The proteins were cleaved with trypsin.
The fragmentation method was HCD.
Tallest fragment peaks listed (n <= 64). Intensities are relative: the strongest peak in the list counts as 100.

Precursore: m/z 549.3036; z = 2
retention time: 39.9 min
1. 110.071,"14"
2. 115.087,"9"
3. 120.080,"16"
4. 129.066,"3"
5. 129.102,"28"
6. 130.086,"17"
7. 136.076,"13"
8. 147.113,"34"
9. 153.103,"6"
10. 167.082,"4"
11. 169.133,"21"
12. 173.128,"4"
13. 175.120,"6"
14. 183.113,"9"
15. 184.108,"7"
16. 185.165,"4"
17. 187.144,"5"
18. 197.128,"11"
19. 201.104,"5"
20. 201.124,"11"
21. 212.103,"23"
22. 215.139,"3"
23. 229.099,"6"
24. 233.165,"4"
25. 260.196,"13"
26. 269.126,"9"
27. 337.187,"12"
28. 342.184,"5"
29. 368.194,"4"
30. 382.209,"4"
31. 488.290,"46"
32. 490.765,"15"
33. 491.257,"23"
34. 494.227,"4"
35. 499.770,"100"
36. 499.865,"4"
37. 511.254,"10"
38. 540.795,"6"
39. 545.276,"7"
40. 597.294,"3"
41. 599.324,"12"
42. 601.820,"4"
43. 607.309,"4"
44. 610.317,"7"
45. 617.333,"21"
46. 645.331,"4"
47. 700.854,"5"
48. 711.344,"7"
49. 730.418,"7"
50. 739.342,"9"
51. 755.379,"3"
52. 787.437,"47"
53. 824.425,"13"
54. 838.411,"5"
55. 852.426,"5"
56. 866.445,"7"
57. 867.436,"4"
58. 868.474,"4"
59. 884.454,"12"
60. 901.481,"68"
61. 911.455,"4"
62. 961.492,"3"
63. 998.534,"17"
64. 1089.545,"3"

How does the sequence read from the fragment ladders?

From precursor m/z 549.3036 and charge 2+, the neutral mass comes to 1096.593 Da.

Stepping through the y ions from the C-terminus, beginning from water plus a proton (19.018):
y1 147.113: +128.095 = K
y2 260.196: +113.083 = L/I
y4 488.290: +228.094 = a gap consistent with D + L/I, or E + V, or M + P, or N + N
y5 617.333: +129.043 = E
y6 730.418: +113.085 = L/I
y7 787.437: +57.019 = G
y8 901.481: +114.044 = N
y9 998.534: +97.053 = P
The gap from the last y ion to the whole peptide (MH+) is 99.07, which corresponds to V

In the b series, reading runs from the N-terminus and begins at a proton (1.007):
b2 197.128: +196.121 = a gap consistent with P + V
b4 368.194: +171.066 = a gap consistent with G + N
b6 610.317: +242.123 = a gap consistent with E + L/I, or K + N
b8 838.411: +228.094 = a gap consistent with D + L/I, or E + V, or M + P, or N + N
Last b ion to whole peptide (MH+, less water): 241.18 = a gap consistent with K + L/I

Combined: VPNGLE<gap 228.094>LK. These steps give only the mass of each gap. Each L may be isoleucine.

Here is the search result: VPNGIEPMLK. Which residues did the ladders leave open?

228.094 = PM (calculated 228.093)
The whole peptide comes to 1096.595 Da, against 1096.593 measured.

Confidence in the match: very high, 99%
Peak identities:
y1 147.113
y2 260.196
y4 488.290
y5 617.333
y6 730.418
y7 787.437
y8 901.481
y9 998.534
y9^2 499.770
b2 197.128
b4 368.194
b6 610.317
b8 838.411
y1-H2O 129.102
y1-NH3 130.086
y5-H2O 599.324
y8-NH3 884.454
y9-H2O^2 490.765
y9-NH3^2 491.257
a2 169.133
prec-NH3^2 540.795
int(PN-CO) 184.108
int(PM-CO) 201.104
int(PN) 212.103
int(PM) 229.099
int(PNG) 269.126
int(PML) 342.184
int(PNGI) 382.209
int(PNGIE) 511.254